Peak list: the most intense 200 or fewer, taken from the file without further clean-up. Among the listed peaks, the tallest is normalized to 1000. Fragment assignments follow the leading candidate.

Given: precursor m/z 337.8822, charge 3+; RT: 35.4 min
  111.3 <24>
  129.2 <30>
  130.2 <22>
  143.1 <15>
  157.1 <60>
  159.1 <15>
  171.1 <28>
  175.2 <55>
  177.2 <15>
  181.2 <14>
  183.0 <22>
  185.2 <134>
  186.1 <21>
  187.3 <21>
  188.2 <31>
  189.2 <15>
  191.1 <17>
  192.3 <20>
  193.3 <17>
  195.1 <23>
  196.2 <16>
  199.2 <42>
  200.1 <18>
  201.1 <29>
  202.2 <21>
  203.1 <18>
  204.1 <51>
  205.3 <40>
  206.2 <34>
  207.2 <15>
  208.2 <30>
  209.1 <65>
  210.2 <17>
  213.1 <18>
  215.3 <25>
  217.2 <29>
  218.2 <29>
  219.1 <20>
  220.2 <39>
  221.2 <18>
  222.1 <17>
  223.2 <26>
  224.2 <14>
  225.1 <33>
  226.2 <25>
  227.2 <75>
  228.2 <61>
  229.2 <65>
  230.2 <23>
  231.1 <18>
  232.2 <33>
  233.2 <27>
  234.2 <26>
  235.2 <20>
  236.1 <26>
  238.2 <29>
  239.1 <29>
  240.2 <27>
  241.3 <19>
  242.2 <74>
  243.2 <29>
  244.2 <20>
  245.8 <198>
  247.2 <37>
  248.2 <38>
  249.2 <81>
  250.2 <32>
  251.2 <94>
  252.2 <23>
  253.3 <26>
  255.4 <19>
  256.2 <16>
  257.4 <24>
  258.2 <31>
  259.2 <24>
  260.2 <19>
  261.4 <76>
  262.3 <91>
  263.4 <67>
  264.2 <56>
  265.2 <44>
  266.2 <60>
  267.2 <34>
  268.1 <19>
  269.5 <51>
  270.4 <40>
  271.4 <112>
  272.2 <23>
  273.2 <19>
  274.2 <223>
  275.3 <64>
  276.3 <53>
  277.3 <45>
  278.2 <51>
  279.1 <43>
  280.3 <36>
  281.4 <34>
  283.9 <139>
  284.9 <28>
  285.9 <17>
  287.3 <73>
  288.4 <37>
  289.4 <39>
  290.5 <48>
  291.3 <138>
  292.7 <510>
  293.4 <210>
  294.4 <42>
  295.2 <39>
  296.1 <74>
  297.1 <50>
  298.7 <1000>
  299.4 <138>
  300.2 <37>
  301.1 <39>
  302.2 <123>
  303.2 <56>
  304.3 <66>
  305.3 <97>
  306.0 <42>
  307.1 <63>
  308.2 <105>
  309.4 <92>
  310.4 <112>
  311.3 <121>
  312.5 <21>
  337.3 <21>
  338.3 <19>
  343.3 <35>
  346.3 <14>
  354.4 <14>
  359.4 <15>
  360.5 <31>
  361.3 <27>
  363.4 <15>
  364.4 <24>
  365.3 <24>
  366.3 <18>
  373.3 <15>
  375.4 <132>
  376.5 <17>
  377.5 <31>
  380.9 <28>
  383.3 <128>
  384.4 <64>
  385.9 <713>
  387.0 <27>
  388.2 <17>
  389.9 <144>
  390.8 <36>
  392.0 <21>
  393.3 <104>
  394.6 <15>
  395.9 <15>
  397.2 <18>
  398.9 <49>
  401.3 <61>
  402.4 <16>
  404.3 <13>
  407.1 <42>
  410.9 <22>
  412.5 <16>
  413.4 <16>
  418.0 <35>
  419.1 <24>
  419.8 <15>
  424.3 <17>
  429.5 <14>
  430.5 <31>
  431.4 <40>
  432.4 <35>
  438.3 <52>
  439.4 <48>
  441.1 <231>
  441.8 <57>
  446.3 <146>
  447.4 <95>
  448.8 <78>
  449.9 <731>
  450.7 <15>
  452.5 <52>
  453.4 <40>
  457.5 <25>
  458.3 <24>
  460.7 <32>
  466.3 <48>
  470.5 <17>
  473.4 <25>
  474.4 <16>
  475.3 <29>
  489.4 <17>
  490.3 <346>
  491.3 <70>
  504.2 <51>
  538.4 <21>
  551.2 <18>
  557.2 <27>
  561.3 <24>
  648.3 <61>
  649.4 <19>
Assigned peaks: 262.3: y2; 283.9: b5²⁺; 310.4: b6-H2O²⁺; 375.4: y3; 376.5: y3 13C; 385.9: y7²⁺; 438.3: b4; 446.3: y4; 449.9: y8²⁺
Putative peptide: LKVPQALSR
Probability correct: 0.95
Bonds covered: 6 of 8
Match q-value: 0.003
Observed mass: 1010.625 Da

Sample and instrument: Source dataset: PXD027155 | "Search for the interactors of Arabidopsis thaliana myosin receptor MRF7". Organism of origin: Arabidopsis thaliana. Sample details: strain: Col-0; material: whole seedlings; genotype: overexpression of GFP-ΔMRF7 (lacking DUF593); treatment: GFP-Trap pull-down; time: 2 weeks; medium: half-strength MS agar; extract: GFP-Trap co-immunoprecipitate, in-gel trypsin digest. The protein sample was treated with trypsin for digestion. Instrument: LTQ Orbitrap Velos (fragmentation by CID). Expect fragment mass errors of up to 0.5 m/z.